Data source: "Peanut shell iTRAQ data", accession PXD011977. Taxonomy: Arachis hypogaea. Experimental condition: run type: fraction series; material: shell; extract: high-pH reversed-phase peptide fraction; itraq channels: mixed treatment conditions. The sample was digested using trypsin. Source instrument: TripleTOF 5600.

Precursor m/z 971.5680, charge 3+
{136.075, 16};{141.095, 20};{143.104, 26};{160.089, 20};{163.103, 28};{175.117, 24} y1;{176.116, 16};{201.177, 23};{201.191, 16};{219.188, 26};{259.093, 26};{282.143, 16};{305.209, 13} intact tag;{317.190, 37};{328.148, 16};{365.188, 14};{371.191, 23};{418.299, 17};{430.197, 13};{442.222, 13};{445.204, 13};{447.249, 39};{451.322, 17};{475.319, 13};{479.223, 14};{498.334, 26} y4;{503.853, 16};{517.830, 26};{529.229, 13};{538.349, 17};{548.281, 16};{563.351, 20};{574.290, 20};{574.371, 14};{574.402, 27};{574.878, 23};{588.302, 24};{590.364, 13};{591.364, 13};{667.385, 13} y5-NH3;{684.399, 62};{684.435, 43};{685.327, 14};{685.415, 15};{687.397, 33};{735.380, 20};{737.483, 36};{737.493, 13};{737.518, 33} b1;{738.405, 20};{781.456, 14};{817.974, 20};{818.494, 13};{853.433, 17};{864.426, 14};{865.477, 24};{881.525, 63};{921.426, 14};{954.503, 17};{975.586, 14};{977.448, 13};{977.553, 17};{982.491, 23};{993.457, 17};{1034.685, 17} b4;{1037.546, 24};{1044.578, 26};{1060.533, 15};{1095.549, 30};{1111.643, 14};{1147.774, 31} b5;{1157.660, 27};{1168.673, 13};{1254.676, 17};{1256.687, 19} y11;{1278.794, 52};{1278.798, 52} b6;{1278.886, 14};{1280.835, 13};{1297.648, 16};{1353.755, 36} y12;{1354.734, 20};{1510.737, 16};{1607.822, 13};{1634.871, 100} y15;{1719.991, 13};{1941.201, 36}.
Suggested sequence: (itraq8)-K(itraq8)PSLLMPPSPVITSGDWPLLR
Chance of being right: 0.90
Mods: an iTRAQ 8-plex tag on the N-terminus and an iTRAQ 8-plex tag on K1 | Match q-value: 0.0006 | Order not fixed by the main ion series: P2-L4, P7-S9, V11-W17, P18-L20